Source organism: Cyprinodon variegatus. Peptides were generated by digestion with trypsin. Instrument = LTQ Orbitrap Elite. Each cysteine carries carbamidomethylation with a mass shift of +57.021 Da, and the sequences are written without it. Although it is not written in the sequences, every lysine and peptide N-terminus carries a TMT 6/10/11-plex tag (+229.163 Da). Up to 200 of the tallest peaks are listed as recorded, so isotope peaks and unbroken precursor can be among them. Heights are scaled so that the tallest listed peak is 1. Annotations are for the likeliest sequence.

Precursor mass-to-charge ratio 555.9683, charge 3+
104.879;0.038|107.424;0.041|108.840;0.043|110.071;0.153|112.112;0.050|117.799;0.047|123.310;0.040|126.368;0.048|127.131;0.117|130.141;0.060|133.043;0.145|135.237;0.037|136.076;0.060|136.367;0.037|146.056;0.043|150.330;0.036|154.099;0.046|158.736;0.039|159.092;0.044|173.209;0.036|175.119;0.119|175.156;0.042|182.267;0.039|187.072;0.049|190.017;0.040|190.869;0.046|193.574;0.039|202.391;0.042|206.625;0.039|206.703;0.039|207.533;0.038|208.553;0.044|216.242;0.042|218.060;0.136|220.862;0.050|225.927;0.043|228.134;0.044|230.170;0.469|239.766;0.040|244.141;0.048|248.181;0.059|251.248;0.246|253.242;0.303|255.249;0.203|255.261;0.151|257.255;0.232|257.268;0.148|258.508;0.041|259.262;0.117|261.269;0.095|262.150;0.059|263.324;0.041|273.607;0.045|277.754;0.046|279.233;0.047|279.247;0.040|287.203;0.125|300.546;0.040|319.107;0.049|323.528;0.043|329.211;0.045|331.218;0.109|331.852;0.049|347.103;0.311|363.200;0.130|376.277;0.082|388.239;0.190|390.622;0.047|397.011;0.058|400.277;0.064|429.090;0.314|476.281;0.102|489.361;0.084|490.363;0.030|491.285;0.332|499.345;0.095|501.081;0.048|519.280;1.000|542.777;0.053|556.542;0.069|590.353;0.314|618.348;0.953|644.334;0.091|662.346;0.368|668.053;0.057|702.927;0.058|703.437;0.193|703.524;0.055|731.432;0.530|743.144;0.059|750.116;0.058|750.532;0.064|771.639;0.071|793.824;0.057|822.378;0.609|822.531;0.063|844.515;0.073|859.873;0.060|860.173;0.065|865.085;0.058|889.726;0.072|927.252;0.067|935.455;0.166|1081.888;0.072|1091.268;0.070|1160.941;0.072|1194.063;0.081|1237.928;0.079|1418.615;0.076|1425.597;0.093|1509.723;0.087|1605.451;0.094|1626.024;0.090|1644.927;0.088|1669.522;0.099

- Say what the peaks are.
  127.131 reporter ion, 130.141 reporter ion, 133.043 immonium C(cam), 175.119 y1, 230.170 cleaved tag, 244.141 y2-H2O, 262.150 y2, 331.218 b1, 347.103 int CGE, 363.200 y3, 388.239 b2, 476.281 y4, 491.285 a3, 519.280 b3, 590.353 a4, 618.348 b4, 644.334 y6-H2O, 662.346 y6, 703.437 a5, 731.432 b5, 822.378 y7, 844.515 b6, 935.455 y8

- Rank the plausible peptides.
  TGMVLLCGEITSR, probability 0.99

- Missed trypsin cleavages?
  No missed cleavages.